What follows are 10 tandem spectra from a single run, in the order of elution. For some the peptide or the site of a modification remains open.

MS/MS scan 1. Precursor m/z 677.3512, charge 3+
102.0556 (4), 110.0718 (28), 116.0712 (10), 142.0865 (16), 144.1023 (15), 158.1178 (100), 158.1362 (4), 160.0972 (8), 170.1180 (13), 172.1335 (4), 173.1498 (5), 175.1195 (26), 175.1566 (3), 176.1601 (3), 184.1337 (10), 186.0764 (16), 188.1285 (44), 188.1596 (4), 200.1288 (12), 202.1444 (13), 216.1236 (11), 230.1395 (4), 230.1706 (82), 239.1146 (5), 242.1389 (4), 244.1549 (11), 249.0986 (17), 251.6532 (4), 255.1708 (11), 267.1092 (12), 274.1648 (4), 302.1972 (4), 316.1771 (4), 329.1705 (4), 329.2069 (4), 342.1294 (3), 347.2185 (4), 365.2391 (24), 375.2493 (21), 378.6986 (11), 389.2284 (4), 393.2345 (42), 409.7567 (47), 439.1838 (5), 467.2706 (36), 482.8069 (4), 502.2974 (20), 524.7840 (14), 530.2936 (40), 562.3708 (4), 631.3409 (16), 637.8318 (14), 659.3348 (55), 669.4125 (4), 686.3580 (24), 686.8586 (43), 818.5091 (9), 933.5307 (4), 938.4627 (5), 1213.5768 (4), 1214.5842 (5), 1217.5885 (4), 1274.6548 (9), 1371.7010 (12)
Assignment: (+229.16)-YHEPPEDDK(+229.16)ASQR (prob. 99%)
Mods: a TMT 6/10/11-plex tag on the N-terminus and a TMT 6/10/11-plex tag on K9; Calculated monoisotopic mass: 2029.0271 Da; Intensity explained: 56%; From protein: Calsequestrin-1 (Casq1, O09165); Neutral mass: 2029.032 Da; Order not fixed by the main ion series: P5-E6, K9-Q12
Matched peaks: 230.1706 intact tag | 659.3348 b(3) | 409.7567 y(5) 2+ | 393.2345 b(1) | 530.2936 b(2) | 467.2706 y(6) 2+ | 110.0718 imm H | 175.1195 y(1) | 686.3580 y(10) 2+ | 365.2391 a(1) | 502.2974 a(2) | 249.0986 int HE-H2O | 631.3409 a(3) | 524.7840 y(7) 2+ | 637.8318 y(9) 2+ | 267.1092 int HE | 1371.7010 y(10) | 378.6986 b(4) 2+ | 818.5091 y(5) | 1274.6548 y(9) | 439.1838 int PPED | 239.1146 int HE-CO | 933.5307 y(6) | 102.0556 imm E | 342.1294 int PED

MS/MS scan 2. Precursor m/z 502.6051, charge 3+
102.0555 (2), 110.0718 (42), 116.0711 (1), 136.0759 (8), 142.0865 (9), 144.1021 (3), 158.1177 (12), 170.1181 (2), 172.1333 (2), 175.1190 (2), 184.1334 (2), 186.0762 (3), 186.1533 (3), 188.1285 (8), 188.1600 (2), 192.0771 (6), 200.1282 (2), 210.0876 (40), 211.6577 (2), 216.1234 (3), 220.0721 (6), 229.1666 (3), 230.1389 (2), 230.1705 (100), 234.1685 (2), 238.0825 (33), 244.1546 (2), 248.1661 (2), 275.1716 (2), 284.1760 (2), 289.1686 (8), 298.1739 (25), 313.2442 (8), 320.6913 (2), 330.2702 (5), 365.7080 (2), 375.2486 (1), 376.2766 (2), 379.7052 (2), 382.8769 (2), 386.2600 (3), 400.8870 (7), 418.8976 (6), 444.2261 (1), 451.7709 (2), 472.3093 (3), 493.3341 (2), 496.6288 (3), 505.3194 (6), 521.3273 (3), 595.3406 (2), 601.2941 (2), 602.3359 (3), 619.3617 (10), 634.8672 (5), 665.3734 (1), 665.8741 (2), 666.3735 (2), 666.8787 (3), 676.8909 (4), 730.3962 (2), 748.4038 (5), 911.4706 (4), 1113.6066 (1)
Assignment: (+229.16)-HK(+100.02)YENK(+229.16)E (prob. 85%)
Mods: a TMT 6/10/11-plex tag on the N-terminus, succinylation on K2 and a TMT 6/10/11-plex tag on K6; Calculated monoisotopic mass: 1504.7928 Da; Intensity explained: 50%; From protein: Cytochrome b-c1 complex subunit 9 (Uqcr10, Q8R1I1); Neutral mass: 1504.793 Da; Order not fixed by the main ion series: H1-K2, K6-E7
Matched peaks: 230.1705 intact tag | 110.0718 imm H | 298.1739 b(2) 2+ | 619.3617 y(3) | 136.0759 imm Y | 289.1686 b(2)-H2O 2+ | 505.3194 y(2) | 748.4038 y(4) | 911.4706 y(5) | 602.3359 y(3)-NH3 | 595.3406 b(2) | 730.3962 y(4)-H2O | 379.7052 b(3) 2+ | 244.1546 y(2)-H2O 2+ | 102.0555 imm E | 444.2261 b(4) 2+

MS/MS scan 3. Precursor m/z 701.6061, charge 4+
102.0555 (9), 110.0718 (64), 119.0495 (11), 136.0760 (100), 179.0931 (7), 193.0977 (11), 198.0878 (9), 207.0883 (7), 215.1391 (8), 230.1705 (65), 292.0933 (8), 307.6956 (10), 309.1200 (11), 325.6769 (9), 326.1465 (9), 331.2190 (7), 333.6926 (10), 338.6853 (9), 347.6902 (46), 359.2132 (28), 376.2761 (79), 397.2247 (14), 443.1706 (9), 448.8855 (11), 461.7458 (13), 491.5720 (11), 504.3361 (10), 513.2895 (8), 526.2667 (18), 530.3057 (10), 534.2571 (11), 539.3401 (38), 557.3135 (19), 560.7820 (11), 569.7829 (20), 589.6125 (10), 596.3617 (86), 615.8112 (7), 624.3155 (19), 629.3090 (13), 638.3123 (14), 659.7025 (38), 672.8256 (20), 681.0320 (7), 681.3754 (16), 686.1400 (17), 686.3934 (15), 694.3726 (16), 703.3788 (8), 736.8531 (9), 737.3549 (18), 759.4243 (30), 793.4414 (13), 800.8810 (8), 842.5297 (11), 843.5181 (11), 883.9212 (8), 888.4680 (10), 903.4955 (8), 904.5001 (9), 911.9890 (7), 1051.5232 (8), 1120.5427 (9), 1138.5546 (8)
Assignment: (+229.16)-EPTHVEESHS(-18.01)QQTTLEYGYK(+229.16) (prob. 85%)
Mods: a TMT 6/10/11-plex tag on the N-terminus, dehydration on S10 and a TMT 6/10/11-plex tag on K20; Calculated monoisotopic mass: 2802.3866 Da; Intensity explained: 73%; From protein: Titin (Ttn, A2ASS6); Neutral mass: 2802.395 Da; Order not fixed by the main ion series: P2-T3, T13-L15
Matched peaks: 136.0760 imm Y | 596.3617 y(3) | 376.2761 y(1) | 230.1705 intact tag | 110.0718 imm H | 347.6902 b(4) 2+ | 539.3401 y(2) | 759.4243 y(4) | 359.2132 b(1) | 672.8256 b(10) 2+ | 569.7829 b(8) 2+ | 557.3135 b(3) | 526.2667 b(7) 2+ | 694.3726 b(4) | 397.2247 b(5) 2+ | 638.3123 b(9) 2+ | 629.3090 b(9)-H2O 2+ | 461.7458 b(6) 2+ | 793.4414 b(5) | 491.5720 b(11) 3+ | 448.8855 b(10) 3+ | 560.7820 b(8)-H2O 2+ | 534.2571 b(12) 3+ | 888.4680 y(5) | 736.8531 b(11) 2+ | 198.0878 int S(-18.01)Q | 326.1465 int S(-18.01)QQ | 338.6853 b(4)-H2O 2+ | 1120.5427 b(8)-H2O | 102.0555 imm E | 1051.5232 b(7) | 215.1391 int TL | 800.8810 b(12) 2+ | 1138.5546 b(8) | 331.2190 a(1) | 179.0931 int HS(-18.01)-CO | 207.0883 int HS(-18.01)

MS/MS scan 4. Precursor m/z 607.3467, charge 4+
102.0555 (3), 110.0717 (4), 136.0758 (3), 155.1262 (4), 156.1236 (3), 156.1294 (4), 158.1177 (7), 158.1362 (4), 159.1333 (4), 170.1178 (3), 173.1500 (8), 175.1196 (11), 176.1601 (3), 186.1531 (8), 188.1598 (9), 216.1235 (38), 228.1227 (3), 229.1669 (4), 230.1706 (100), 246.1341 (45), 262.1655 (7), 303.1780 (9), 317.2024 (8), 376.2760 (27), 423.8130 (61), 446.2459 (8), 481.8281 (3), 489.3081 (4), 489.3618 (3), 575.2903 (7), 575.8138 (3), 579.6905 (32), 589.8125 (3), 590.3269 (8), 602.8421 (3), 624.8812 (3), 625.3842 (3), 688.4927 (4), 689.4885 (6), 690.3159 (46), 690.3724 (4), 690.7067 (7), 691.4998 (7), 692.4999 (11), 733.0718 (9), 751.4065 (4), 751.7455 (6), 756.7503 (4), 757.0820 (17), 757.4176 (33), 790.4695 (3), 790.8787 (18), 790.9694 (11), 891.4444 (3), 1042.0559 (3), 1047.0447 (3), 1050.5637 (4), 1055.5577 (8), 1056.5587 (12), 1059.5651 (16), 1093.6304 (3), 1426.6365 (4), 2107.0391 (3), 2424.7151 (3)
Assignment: (+229.16)-SEEDMK(+229.16)GSE(+14.02)DLK(+229.16)K(+229.16) (prob. 70%); (+229.16)-SEEDMK(+229.16)GSED(+14.02)LK(+229.16)K(+229.16) (prob. 15%)
The doubt is over which residue is modified.
From protein: Myoglobin (Mb, P04247); Neutral mass: 2425.358 Da
Matched peaks, assuming the first: 230.1706 intact tag | 423.8130 y(3) 2+ | 690.3159 b(4) | 579.6905 y(9) 3+ | 376.2760 y(1) | 790.8787 b(10) 2+ | 446.2459 b(2) | 317.2024 b(1) | 575.2903 b(3) | 625.3842 y(7) 2+ 13C | 602.8421 precursor-H2O 4+ | 102.0555 imm E | 589.8125 b(6) 2+ | 624.8812 y(7) 2+

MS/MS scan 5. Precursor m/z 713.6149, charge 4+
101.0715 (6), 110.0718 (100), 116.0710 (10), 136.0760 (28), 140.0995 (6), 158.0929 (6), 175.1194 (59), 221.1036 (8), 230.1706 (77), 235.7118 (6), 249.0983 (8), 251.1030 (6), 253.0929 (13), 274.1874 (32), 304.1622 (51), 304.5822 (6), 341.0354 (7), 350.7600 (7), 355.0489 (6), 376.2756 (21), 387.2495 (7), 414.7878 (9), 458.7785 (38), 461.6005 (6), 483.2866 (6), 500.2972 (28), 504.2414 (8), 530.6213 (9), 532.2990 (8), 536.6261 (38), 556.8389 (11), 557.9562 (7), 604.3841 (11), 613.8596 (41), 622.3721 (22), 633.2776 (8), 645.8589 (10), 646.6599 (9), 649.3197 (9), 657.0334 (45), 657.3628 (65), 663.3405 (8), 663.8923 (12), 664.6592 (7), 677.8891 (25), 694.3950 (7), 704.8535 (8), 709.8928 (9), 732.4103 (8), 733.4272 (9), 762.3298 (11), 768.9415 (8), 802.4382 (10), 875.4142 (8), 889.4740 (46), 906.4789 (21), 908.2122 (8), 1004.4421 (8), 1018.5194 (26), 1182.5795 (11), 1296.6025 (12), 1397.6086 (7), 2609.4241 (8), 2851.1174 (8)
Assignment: (+229.16)-GK(+229.16)EE(+14.02)M(+15.99)LNQHDYESASLQEVR (prob. 80%); (+229.16)-GK(+229.16)E(+14.02)EM(+15.99)LNQHDYESASLQEVR (prob. 10%)
The doubt is over which residue is modified.
From protein: Alpha-actinin-3 (Actn3, O88990); Neutral mass: 2850.430 Da
Matched peaks, assuming the first: 110.0718 imm H | 230.1706 intact tag | 175.1194 y(1) | 889.4740 y(8) | 458.7785 b(4) 2+ | 274.1874 y(2) | 136.0760 imm Y | 1018.5194 y(9) | 1296.6025 y(11) | 802.4382 y(7) | 645.8589 b(7) 2+ | 709.8928 b(8) 2+ | 532.2990 b(5) 2+ | 387.2495 b(3) 2+ | 101.0715 imm Q | 158.0929 y(1)-NH3

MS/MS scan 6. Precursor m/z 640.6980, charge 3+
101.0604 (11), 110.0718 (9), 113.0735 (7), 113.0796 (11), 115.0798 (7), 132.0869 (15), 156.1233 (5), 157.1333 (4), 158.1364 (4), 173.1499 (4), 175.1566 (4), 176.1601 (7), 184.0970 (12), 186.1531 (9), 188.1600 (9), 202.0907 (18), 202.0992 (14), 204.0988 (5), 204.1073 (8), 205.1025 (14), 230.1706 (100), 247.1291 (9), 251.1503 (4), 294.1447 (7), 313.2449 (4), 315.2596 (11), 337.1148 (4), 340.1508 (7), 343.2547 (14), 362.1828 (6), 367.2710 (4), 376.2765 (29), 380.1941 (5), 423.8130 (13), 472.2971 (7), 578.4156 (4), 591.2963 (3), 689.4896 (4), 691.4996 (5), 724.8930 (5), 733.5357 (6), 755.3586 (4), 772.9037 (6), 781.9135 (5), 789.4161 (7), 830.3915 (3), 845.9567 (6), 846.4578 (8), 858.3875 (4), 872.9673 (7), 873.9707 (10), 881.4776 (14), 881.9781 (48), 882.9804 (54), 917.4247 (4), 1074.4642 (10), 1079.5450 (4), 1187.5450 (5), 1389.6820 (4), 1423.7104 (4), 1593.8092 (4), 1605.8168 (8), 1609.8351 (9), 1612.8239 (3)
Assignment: (+229.16)-LED(-18.01)EC(+57.02)SELK(+229.16)K(+229.16) (prob. 75%); (+229.16)-LEDE(-18.01)C(+57.02)SELK(+229.16)K(+229.16) (prob. 10%)
The doubt is over which residue is modified.
Neutral mass: 1919.072 Da
Matched peaks, assuming the first: 230.1706 intact tag | 376.2765 y(1) | 343.2547 b(1) | 423.8130 y(3) 2+ | 315.2596 a(1) | 1074.4642 b(7) | 789.4161 y(9) 2+ | 472.2971 b(2) | 733.5357 y(2) | 772.9037 b(9) 2+ | 724.8930 y(8) 2+ | 1187.5450 b(8) | 858.3875 b(5) | 367.2710 y(2) 2+ | 830.3915 a(5)

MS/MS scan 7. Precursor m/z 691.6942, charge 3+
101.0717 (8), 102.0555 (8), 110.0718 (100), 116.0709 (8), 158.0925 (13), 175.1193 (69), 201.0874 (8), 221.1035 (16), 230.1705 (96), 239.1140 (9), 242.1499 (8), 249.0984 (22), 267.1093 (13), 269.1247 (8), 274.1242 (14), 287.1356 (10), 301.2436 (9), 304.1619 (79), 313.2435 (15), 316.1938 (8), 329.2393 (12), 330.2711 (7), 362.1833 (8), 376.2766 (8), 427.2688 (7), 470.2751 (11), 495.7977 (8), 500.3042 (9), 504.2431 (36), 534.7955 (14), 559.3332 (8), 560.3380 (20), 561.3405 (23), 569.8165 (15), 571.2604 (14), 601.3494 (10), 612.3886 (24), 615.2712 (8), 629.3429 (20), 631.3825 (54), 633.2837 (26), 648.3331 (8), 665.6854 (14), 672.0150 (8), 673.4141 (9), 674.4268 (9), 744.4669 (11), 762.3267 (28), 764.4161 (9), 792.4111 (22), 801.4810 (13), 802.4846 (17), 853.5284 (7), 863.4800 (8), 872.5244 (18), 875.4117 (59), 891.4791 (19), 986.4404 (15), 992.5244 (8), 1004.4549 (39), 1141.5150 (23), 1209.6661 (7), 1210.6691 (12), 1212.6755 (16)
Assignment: (+229.16)-C(+57.02)RRVQHELEEAEER isolated at M+3 (prob. 90%)
Mods: a TMT 6/10/11-plex tag on the N-terminus and carbamidomethylation on C1; Calculated monoisotopic mass: 2069.0275 Da; Intensity explained: 55%; From protein: Myosin, heavy polypeptide 13, skeletal muscle (Myh13, B1AR69); Neutral mass: 2072.061 Da (M+3 peak); Order not fixed by the main ion series: C1-Q5, A11-E12
Matched peaks: 110.0718 imm H | 230.1705 intact tag | 304.1619 y(2) | 175.1193 y(1) | 875.4117 y(7) | 1004.4549 y(8) | 504.2431 y(4) | 762.3267 y(6) | 633.2837 y(5) | 1141.5150 y(9) | 249.0984 int HE-H2O | 986.4404 y(8)-H2O | 571.2604 y(9) 2+ | 267.1093 int HE | 158.0925 y(1)-NH3 | 287.1356 y(2)-NH3 | 239.1140 int HE-CO | 615.2712 y(5)-H2O | 102.0555 imm E | 101.0717 imm Q | 201.0874 int EA

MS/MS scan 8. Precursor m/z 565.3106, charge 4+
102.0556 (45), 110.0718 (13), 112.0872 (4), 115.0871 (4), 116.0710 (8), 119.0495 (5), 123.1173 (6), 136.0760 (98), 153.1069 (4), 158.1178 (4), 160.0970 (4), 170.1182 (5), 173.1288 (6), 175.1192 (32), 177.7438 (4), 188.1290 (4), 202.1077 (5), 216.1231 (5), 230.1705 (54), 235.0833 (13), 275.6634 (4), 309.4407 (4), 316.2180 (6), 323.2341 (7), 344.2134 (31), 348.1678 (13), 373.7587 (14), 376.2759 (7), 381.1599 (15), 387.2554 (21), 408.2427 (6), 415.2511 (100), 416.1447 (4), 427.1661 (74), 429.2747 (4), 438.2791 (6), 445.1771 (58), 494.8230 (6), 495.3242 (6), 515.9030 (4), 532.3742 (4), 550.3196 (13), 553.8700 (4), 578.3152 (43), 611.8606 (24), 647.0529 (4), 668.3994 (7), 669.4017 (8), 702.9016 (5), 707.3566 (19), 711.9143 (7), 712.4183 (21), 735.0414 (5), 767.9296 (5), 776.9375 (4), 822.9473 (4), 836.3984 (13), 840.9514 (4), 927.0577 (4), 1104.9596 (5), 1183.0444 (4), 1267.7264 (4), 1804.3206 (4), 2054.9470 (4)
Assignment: (+229.16)-NAYEESLD(-18.01)HLETLK(+229.16)R (prob. 85%)
Mods: a TMT 6/10/11-plex tag on the N-terminus, dehydration on D8 and a TMT 6/10/11-plex tag on K14; Calculated monoisotopic mass: 2257.2108 Da; Intensity explained: 66%; From protein: Myosin-1 (Myh1, Q5SX40); Neutral mass: 2257.213 Da; Order not fixed by the main ion series: D8-H9
Matched peaks: 415.2511 b(2) | 136.0760 imm Y | 230.1705 intact tag | 102.0556 imm E | 578.3152 b(3) | 175.1192 y(1) | 344.2134 b(1) | 611.8606 y(8) 2+ | 387.2554 a(2) | 707.3566 b(4) | 373.7587 y(4) 2+ | 836.3984 b(5) | 348.1678 int LD(-18.01)H | 110.0718 imm H | 235.0833 int D(-18.01)H | 550.3196 a(3) | 668.3994 y(9) 2+ | 711.9143 y(10) 2+ | 323.2341 y(3) 2+ | 438.2791 y(5) 2+ | 316.2180 a(1) | 495.3242 y(6) 2+ 13C | 408.2427 y(8) 3+ | 494.8230 y(6) 2+ | 767.9296 y(11)-NH3 2+ | 840.9514 y(12) 2+ | 532.3742 y(2) | 429.2747 y(5)-H2O 2+ | 112.0872 imm R-NH3

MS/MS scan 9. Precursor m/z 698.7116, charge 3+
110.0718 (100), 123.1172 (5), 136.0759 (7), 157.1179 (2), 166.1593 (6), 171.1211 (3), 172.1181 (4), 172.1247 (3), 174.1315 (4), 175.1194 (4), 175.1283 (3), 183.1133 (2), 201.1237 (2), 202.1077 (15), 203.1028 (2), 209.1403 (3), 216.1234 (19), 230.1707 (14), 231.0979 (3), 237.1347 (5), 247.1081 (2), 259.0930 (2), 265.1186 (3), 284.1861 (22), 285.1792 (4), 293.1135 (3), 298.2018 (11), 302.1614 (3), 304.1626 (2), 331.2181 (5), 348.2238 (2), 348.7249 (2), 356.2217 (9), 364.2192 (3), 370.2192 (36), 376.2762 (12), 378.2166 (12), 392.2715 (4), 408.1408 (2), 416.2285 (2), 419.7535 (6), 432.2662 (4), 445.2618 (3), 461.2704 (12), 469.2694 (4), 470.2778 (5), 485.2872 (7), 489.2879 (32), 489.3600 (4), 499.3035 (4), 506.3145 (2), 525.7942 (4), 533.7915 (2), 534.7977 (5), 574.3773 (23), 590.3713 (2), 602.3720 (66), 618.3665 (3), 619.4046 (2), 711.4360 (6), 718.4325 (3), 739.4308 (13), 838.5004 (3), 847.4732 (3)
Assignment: none found
Neutral mass: 2093.113 Da

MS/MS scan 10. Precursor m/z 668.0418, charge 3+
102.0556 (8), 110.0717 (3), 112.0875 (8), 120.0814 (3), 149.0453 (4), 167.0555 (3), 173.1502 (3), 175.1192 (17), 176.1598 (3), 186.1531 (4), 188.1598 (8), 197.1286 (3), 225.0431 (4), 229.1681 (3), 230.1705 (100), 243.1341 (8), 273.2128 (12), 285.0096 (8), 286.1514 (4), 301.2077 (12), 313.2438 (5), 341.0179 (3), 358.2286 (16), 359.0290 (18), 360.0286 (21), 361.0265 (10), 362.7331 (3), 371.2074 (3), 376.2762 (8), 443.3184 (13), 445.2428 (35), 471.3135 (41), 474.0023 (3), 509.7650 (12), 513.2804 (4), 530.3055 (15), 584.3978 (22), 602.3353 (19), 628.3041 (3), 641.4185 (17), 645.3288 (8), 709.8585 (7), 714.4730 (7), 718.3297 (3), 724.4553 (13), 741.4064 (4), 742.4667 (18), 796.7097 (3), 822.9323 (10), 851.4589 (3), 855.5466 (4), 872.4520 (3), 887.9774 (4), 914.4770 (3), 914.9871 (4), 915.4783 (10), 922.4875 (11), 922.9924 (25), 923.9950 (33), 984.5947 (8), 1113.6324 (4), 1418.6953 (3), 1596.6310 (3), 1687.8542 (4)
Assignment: (+229.16)-AGLLGTLEEMRD(-18.01)EK(+229.16) (prob. 80%); (+229.16)-AGLLGTLEEMRDE(-18.01)K(+229.16) (prob. 10%)
The doubt is over which residue is modified.
From protein: Myosin-4 (Myh4, Q5SX39); Neutral mass: 2001.104 Da
Matched peaks, assuming the first: 230.1705 intact tag | 471.3135 b(3) | 445.2428 y(5) 2+ | 584.3978 b(4) | 602.3353 y(3) | 742.4667 b(6) | 641.4185 b(5) | 358.2286 b(2) | 724.4553 b(6)-H2O | 443.3184 a(3) | 301.2077 b(1) | 273.2128 a(1) | 509.7650 y(6) 2+ | 984.5947 b(8) | 376.2762 y(1) | 102.0556 imm E | 243.1341 int LE | 112.0875 imm R-NH3 | 714.4730 a(6) | 709.8585 y(10) 2+ | 741.4064 y(4)-NH3 | 1113.6324 b(9) | 855.5466 b(7) | 851.4589 y(13) 2+ | 872.4520 y(5)-NH3 | 371.2074 y(4)-NH3 2+

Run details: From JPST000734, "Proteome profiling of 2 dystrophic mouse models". Sample from Mus musculus. The sample: strain: C57BL/6 background; material: tibialis anterior muscle; health: mixed: healthy and Duchenne muscular dystrophy models; time: 80 weeks of age; multiplexed genotypes: wild type, mdx, mdx52 (3 mice each); fraction: IEF fraction 69. The protease used was trypsin. Instrument and fragmentation method: Q Exactive, HCD.